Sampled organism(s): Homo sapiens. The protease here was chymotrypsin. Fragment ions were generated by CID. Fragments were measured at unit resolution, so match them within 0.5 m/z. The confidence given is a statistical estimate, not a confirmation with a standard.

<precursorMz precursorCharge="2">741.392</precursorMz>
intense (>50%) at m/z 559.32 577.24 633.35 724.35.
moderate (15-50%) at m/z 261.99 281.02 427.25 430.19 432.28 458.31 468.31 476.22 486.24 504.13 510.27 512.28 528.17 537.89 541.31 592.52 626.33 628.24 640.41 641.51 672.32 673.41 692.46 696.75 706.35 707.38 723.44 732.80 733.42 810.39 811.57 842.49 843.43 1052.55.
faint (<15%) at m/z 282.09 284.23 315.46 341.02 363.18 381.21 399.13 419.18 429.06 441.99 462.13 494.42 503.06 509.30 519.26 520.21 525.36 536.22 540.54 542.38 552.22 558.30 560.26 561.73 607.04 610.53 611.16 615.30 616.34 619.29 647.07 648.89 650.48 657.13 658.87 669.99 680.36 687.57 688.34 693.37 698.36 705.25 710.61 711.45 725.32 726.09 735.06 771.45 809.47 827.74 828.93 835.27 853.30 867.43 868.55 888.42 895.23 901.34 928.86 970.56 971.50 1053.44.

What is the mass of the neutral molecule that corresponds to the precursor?
1480.769 Da, from (m/z − 1.00728) × 2.

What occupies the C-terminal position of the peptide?
Tryptophan, written W.

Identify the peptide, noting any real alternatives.
PADDLKAVGGKPAGW
Conf.: 0.99

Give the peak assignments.
430.19 y(4)
810.39 b(8)
541.31 y(5)-NH3
732.80 precursor-H2O++
672.32 y(7)
640.41 b(6)
842.49 y(9)
261.99 y(2)
811.57 b(8) isotope
512.28 b(5)
1052.55 b(11)
558.30 y(5)
399.13 b(4)
1053.44 b(11) isotope
615.30 y(6)
867.43 b(9)
284.23 b(3)
771.45 y(8)
970.56 y(10)
542.38 y(5)-NH3 isotope
381.21 b(4)-H2O
494.42 b(5)-H2O

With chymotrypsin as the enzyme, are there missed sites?
1 altogether: after L5.